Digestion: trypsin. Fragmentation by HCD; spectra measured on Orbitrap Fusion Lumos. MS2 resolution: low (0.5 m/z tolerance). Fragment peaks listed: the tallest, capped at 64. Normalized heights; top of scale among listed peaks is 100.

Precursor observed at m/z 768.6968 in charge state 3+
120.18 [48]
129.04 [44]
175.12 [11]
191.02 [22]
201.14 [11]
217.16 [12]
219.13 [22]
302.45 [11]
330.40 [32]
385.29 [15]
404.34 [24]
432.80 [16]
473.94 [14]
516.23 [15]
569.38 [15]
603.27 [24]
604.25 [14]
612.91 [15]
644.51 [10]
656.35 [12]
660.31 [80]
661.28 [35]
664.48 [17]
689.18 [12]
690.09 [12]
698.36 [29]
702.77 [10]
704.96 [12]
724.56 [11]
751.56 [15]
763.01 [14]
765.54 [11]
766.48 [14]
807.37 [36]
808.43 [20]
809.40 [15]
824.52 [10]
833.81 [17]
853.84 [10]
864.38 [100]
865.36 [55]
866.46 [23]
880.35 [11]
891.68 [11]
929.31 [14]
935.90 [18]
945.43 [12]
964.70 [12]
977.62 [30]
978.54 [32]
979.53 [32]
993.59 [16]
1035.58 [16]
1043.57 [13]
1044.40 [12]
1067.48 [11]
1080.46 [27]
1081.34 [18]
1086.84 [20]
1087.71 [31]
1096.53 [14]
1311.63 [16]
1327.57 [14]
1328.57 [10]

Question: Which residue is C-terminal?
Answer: Arginine, symbol R.

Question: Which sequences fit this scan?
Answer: MSESGFKLLCQCLGFGSGHFR
Match probability: 99%

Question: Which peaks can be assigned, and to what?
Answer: y1 at 175.12 | y4 at 516.23 | y5 at 603.27 | y6 at 660.31 | y7 at 807.37 | y7²⁺ at 404.34 | y8 at 864.38 | y8²⁺ at 432.80 | y9 at 977.62 | y10 at 1080.46 | y12 at 1311.63 | y12²⁺ at 656.35 | y15²⁺ at 833.81 | y17²⁺ at 935.90 | y19²⁺ at 1043.57 | b2 at 219.13 | b8 at 880.35 | b9 at 993.59 | b10 at 1096.53 | b11²⁺ at 612.91 | b12 at 1327.57 | b12²⁺ at 664.48 | y15-H2O²⁺ at 824.52 | b2-H2O at 201.14 | a2 at 191.02 | precursor-H2O³⁺ at 763.01 | imm F at 120.18 | y6 isotope at 661.28 | y7 isotope at 808.43 | y8 isotope at 865.36 | y10 isotope at 1081.34 | b12 isotope at 1328.57